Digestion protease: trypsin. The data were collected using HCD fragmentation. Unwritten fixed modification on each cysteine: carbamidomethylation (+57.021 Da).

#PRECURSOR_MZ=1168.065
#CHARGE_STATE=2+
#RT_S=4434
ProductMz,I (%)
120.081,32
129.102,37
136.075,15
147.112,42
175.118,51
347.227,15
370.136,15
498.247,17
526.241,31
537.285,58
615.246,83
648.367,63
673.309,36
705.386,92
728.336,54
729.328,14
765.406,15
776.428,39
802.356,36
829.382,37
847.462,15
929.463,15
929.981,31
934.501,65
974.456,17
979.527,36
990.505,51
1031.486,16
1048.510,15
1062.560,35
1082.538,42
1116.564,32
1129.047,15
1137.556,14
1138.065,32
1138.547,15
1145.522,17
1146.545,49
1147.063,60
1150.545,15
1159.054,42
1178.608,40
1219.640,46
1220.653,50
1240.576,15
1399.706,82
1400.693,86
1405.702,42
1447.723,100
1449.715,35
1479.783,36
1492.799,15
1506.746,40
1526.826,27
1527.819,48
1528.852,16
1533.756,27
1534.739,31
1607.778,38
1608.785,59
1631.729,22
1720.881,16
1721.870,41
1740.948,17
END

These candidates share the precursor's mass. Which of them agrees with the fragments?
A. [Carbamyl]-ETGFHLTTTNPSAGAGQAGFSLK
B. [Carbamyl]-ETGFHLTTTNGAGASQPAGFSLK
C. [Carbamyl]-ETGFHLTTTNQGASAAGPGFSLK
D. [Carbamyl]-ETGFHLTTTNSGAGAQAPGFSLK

Selected: C, [Carbamyl]-ETGFHLTTTNQGASAAGPGFSLK.

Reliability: almost certain
Fragment annotation: 147.112 [y1], 347.227 [y3], 648.367 [y6], 705.386 [y7], 776.428 [y8], 847.462 [y9], 934.501 [y10], 1062.560 [y12], 1405.702 [y15], 1506.746 [y16], 1607.778 [y17], 1720.881 [y18], 929.463 [y19(2+)], 615.246 [b5], 728.336 [b6], 829.382 [b7], 1031.486 [b9], 1145.522 [b10], 129.102 [y1-H2O], 1159.054 [prec-H2O(2+)], 120.081 [Imm-F], 1608.785 [y17 isotope]